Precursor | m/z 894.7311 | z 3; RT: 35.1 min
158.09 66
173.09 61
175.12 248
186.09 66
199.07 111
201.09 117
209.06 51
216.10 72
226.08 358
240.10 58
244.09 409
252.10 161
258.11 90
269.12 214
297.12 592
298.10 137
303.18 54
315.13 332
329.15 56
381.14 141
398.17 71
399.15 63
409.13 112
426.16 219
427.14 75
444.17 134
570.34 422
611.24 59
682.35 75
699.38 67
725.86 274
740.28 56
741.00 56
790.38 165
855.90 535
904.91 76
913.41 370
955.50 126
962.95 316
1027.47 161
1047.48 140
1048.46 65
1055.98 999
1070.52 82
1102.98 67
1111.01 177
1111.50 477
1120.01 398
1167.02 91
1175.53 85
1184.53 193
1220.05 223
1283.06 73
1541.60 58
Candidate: ENAEQGEVDMESHRN[Deamidated]ANAEPAVQR - almost certain, 98%
PTMs: deamidation on N15
Molecular formula: C106H168N36O44S
Theoretical neutral mass: 2681.1736 Da
Error: -0.8 ppm
Backbone bonds with an ion: 17 of 23
Protein: CD99 antigen (CD99, P14209)
Protein positions: 157-180
Measured neutral mass: 2681.171 Da
Order not shown by the fragments: E1-N2, H13-R14, A16-A18, P20-V22
Peak labels: y1-NH3 158.09; int(AE-CO) 173.09; y1 175.12; int(NA) 186.09; int(AE) 201.09; a2 216.10; b2-H2O 226.08; int(EQ-H2O) 240.10; b2 244.09; int(EQ) 258.11; b3-H2O 297.12; b3-NH3 298.10; y2 303.18; b3 315.13; int(AEQ) 329.15; b4-H2O 426.16; b4-NH3 427.14; b4 444.17; y5 570.34; b6-H2O 611.24; y12²⁺ 682.35; y6 699.38; y13²⁺ 725.86; b7-H2O 740.28; y14²⁺ 790.38; y15²⁺ 855.90; y16-NH3²⁺ 904.91; y16²⁺ 913.41; y9 955.50; y17²⁺ 962.95; y18²⁺ 1027.47; y19-NH3²⁺ 1047.48; y19²⁺ 1055.98; y10 1070.52; y20-H2O²⁺ 1111.01; y20-NH3²⁺ 1111.50; y20²⁺ 1120.01; y21-H2O²⁺ 1175.53; y21²⁺ 1184.53; y22²⁺ 1220.05

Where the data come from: Sample: Homo sapiens. The sample: clinical group: histologically normal; time: adult; material: testis; extract: basic reversed-phase peptide fractionation; method: basic reversed-phase fractionation, LTQ Orbitrap Elite; fraction: 10. Cleavage enzyme: trypsin. Fragmented using HCD.